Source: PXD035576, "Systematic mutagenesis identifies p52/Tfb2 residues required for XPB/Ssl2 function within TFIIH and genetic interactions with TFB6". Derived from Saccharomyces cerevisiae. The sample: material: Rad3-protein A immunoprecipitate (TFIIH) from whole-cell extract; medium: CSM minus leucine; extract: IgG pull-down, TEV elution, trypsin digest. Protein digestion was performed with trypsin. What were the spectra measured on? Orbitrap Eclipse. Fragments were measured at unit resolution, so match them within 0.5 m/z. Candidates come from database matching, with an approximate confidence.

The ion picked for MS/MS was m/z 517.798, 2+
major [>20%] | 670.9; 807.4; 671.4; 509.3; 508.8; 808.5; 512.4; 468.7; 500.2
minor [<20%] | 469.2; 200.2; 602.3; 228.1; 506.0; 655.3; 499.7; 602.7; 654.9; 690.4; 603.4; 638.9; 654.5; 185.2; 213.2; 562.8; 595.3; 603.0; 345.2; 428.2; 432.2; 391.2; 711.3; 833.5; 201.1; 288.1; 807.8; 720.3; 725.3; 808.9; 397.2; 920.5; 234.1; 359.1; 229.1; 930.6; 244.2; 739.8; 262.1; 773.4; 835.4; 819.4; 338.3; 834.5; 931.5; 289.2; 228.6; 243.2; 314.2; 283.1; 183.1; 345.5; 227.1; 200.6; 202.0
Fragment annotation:
y2 +PK 244.2
y3 +T 345.2
y4 +S 432.2
y7 +YVI 807.4
y8 +I 920.5
b2 +NI 228.1
b3 +Y 391.2
b6 +VIS 690.4
b7-H2O 773.4
a2 200.2
p-H2O++ 508.8
Top hit: NIYVISTPK
Confidence in the match: very likely, 95%
Modifications: none; Chemical formula: C48H79N11O14; Calculated monoisotopic mass: 1033.5808 Da; Share of listed intensity explained: 25%; Bond coverage: 6 of 8; Source protein: Antiviral helicase SKI2 (SKI2, P35207); Protein positions: 495-503; Protein's organism: Saccharomyces cerevisiae; Residues whose order the peaks leave open: V4-I5, P8-K9